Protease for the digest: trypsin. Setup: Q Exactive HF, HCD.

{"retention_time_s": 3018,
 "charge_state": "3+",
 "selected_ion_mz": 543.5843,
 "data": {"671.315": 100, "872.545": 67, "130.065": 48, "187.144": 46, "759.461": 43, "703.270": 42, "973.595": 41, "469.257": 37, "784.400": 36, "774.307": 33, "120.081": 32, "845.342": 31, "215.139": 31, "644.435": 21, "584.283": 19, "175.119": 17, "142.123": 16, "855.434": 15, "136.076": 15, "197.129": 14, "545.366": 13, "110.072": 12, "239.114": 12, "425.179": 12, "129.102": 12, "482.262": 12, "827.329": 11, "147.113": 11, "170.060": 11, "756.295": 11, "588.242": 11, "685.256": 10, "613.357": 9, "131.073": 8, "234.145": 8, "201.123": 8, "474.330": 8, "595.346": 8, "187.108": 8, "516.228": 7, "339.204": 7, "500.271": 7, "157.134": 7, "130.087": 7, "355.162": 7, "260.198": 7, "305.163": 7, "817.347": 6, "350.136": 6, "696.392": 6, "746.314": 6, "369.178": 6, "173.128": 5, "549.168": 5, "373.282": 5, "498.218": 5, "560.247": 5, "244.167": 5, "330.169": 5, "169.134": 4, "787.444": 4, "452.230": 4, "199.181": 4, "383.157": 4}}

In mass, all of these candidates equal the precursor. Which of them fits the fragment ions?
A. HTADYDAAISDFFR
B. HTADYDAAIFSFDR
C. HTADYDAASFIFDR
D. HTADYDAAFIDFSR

Final answer: A, HTADYDAAISDFFR. The number of matched b and y ions is 12 for A, 10 for B, 9 for C and 9 for D.

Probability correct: 99%
Fragment assignments: Imm-H 110.072; Imm-F 120.081; Imm-Y 136.076; internal-IS-28 173.128; y1 175.119; internal-IS 201.123; b2 239.114; y2-17 305.163; internal-ADY 350.136; b4 425.179; y3-17 452.230; y3 469.257; a5 560.247; y4 584.283; b5 588.242; y5 671.315; b6-18 685.256; b6 703.270; a7 746.314; b7-18 756.295; b7 774.307; y6 784.400; a8 817.347; b8-18 827.329; b8 845.342; y7 855.434